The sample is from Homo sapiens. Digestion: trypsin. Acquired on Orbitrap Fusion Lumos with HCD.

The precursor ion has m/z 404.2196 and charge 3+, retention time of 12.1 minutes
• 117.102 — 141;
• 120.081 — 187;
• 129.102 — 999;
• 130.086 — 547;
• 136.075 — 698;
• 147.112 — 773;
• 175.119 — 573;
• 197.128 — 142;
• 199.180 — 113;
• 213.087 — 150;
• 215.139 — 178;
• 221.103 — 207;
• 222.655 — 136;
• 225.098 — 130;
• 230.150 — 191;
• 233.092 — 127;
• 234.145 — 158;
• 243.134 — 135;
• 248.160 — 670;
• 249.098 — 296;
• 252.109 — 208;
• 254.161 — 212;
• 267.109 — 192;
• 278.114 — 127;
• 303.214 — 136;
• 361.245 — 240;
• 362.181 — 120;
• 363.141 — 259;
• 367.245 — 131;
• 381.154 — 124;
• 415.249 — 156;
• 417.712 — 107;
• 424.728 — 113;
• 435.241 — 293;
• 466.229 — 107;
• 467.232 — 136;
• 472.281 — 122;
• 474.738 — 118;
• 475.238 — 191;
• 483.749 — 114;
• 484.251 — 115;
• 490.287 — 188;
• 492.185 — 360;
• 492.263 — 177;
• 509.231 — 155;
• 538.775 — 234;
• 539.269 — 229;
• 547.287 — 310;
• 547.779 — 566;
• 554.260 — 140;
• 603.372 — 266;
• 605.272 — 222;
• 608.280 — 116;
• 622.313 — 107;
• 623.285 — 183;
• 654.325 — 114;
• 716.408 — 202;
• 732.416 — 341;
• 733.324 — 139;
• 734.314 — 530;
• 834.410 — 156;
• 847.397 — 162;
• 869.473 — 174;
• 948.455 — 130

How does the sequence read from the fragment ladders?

With a charge of 3+, the precursor at m/z 404.2196 amounts to 1209.637 Da as a neutral molecule.

In the y series, reading runs from the C-terminus and begins at water plus a proton (19.018):
y1 147.112: +128.094 = K
y2 248.160: +101.048 = T
y3 361.245: +113.085 = L/I
y4 490.287: +129.042 = E
y5 603.372: +113.085 = L/I
y6 732.416: +129.044 = E
y7 869.473: +137.057 = H
Mass difference, last y ion to MH+: 341.17 = a stretch of undetermined residues

Putting the steps together: <341.17>HELELTK. This is not a full sequence. Each L may be isoleucine.

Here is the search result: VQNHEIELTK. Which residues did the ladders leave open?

VQN weighs 341.170, for the gap of 341.17.
Whole peptide: calculated 1209.635 Da, measured 1209.637.

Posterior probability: 99%
Matched peaks: 147.112 is y1, 248.160 is y2, 361.245 is y3, 490.287 is y4, 603.372 is y5, 732.416 is y6, 869.473 is y7, 435.241 is y7++, 492.263 is y8++, 608.280 is b5, 129.102 is y1-H2O, 130.086 is y1-NH3, 230.150 is y2-H2O, 472.281 is y4-H2O, 483.749 is y8-NH3++, 547.287 is y9-H2O++, 547.779 is y9-NH3++, 363.141 is int(NHE-H2O), 381.154 is int(NHE), 484.251 is y8-NH3++ isotope